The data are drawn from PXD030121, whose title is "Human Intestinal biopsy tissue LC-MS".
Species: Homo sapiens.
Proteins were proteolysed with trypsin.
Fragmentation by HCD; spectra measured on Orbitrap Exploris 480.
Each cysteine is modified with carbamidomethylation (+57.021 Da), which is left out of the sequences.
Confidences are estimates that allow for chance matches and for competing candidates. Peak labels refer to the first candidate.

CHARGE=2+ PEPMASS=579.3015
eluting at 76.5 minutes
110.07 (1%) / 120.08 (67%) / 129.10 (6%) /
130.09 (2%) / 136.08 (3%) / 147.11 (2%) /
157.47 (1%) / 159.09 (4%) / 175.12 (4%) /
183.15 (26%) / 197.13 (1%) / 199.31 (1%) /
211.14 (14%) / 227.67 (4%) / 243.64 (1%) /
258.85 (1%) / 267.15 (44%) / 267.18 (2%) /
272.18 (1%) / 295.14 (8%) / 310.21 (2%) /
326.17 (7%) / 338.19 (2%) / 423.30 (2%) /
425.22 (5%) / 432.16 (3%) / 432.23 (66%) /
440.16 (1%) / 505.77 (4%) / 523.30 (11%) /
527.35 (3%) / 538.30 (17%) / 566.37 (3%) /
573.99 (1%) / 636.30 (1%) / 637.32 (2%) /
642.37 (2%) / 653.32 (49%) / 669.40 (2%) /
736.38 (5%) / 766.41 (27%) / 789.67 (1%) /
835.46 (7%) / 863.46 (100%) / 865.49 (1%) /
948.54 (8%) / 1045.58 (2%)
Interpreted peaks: 120.08: immonium F, 136.08: immonium Y, 175.12: y1, 183.15: PL-CO internal, 211.14: PL internal, 267.15: a2, 295.14: b2, 326.17: PLD internal, 425.22: y3, 432.23: y7++, 505.77: y8++, 538.30: y4, 636.30: y5-NH3, 653.32: y5, 766.41: y6, 863.46: y7
Peptide candidates:
#1 FFPLDLSYR, secure
Modifications: none
Theoretical neutral mass: 1156.5917 Da
Error: -2.8 ppm
Matched intensity: 84%
Bond coverage: 7 of 8
Species: Homo sapiens
Specificity: one end was not made by the enzyme